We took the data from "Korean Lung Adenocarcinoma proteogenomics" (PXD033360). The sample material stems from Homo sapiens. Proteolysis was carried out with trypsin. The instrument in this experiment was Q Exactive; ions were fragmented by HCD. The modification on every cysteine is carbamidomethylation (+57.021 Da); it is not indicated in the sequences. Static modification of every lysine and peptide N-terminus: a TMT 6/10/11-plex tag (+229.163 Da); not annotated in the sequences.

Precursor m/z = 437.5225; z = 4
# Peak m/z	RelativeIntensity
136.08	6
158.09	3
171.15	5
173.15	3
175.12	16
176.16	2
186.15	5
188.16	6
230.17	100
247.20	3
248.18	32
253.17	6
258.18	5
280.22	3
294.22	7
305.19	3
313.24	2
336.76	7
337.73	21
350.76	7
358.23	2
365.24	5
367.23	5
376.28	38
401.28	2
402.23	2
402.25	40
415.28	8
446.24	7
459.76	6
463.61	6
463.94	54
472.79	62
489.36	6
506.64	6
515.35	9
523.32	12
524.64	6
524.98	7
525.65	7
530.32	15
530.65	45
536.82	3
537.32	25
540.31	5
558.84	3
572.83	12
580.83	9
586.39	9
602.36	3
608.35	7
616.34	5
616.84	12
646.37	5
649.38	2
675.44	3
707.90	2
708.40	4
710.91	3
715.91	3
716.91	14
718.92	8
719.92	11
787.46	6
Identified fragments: y1 (376.28) | y4^2 (337.73) | y5^2 (402.25) | y6^2 (459.76) | y8^2 (580.83) | b1^2 (294.22) | b2^2 (350.76) | b3^2 (415.28) | b4^2 (472.79) | b5^2 (537.32) | b6^2 (572.83) | b7^2 (608.35) | y2-NH3 (515.35) | y2-NH3^2 (258.18) | y3-NH3 (586.39) | whole tag (230.17)
Best candidate: KLEDEAARK
Reliability: high
PTMs: only the fixed ones | Elemental formula: C68[13C]12H138N17[15N]3O22 | Theoretical neutral mass: 1746.0608 Da | Mass error: +0.0 ppm | Explained intensity: 49% | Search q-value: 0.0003 | Organism: Homo sapiens | Residues whose order the peaks leave open: none